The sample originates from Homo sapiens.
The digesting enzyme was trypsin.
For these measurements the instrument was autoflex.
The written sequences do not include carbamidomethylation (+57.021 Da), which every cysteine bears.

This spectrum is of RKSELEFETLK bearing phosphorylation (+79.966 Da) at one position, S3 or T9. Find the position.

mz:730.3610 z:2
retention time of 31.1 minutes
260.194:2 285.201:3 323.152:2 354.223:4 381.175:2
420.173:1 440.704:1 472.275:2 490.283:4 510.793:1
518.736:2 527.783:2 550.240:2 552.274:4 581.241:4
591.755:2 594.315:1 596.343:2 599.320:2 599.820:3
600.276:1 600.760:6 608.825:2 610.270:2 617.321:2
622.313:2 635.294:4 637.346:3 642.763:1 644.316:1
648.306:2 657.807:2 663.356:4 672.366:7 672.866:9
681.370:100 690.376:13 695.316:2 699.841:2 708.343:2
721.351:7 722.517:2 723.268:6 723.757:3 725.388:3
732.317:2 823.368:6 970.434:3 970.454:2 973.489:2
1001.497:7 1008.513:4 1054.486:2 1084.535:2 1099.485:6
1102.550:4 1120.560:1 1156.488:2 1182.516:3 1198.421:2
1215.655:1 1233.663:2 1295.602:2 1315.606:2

The site that agrees with b6 at 823.368, y8 at 1008.513 and b8 at 1099.485 is S3 and not T9. Site = S3; peptide = RKS(+79.97)ELEFETLK.

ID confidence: 99%
Fragment annotation:
mz,ion
260.194,y2
285.201,b2
354.223,b3-H3PO4
472.275,y4-H2O
490.283,y4
550.240,b8²⁺
581.241,b4
591.755,b9-H2O²⁺
596.343,b5-H3PO4
600.760,b9²⁺
637.346,y5
648.306,b10-H2O²⁺
681.370,precursor-H3PO4²⁺
721.351,precursor-H2O²⁺
725.388,b6-H3PO4
823.368,b6
970.434,b7
1001.497,b8-H3PO4
1008.513,y8
1099.485,b8
1102.550,b9-H3PO4
1182.516,b9-H2O
1215.655,b10-H3PO4
1295.602,b10-H2O